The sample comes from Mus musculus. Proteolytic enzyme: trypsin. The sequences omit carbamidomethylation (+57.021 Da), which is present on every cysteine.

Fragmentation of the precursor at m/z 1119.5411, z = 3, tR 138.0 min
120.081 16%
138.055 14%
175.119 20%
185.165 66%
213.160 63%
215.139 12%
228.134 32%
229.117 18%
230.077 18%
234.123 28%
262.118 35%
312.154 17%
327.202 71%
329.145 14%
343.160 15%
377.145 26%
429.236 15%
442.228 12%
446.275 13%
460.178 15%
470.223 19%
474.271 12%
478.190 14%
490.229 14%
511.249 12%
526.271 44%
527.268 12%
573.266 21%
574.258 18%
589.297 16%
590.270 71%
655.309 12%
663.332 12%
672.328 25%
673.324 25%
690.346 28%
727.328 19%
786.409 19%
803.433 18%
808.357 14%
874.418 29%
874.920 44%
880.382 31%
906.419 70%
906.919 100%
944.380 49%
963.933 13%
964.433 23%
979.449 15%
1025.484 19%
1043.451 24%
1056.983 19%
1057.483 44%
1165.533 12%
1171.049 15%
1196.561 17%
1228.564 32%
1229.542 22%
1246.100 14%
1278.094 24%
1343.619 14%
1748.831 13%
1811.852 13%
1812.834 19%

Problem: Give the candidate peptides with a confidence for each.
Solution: VLNFDTLVDNISVDPVTGDLWVGCHPNGM[Oxidation]R, 0.99

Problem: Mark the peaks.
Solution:
| m/z | ion |
|---|---|
| 906.919 | y16++ isotope |
| 590.270 | y5 |
| 327.202 | b3 |
| 906.419 | y16++ |
| 185.165 | a2 |
| 213.160 | b2 |
| 944.380 | y8 |
| 526.271 | y5-CH4SO |
| 874.920 | y16-CH4SO++ isotope |
| 1057.483 | y19++ isotope |
| 262.118 | int(NF) |
| 228.134 | int(LN) |
| 880.382 | y8-CH4SO |
| 874.418 | y16-CH4SO++ |
| 234.123 | int(NF-CO) |
| 690.346 | b6 |
| 377.145 | int(NFD) |
| 673.324 | b6-NH3 |
| 672.328 | b6-H2O |
| 1043.451 | y9 |
| 964.433 | y17++ isotope |
| 1229.542 | y10 |
| 175.119 | y1 |
| 727.328 | y6 |
| 786.409 | b7-NH3 |
| 470.223 | int(PVTGD) |
| 1056.983 | y19++ |
| 229.117 | int(DL) |
| 803.433 | b7 |
| 230.077 | int(DN) |
| 312.154 | int(VDP) |
| 589.297 | b5 |
| 120.081 | F immonium |
| 343.160 | int(DNI) |
| 979.449 | y9-CH4SO |
| 429.236 | int(DTLV) |
| 329.145 | int(VDN) |
| 490.229 | int(LNFD) |
| 478.190 | int(NFDT) |
| 808.357 | y14++ |
| 963.933 | y17++ |
| 446.275 | a4 |
| 442.228 | int(LVDN) |
| 663.332 | y6-CH4SO |
| 1165.533 | y10-CH4SO |
| 474.271 | b4 |
| 215.139 | int(TL) |

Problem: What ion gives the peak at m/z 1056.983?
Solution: The ion y19++ accounts for m/z 1056.983: the last 19 residues (SVDPVTGDLWVGCHPNGMR), charge 2+.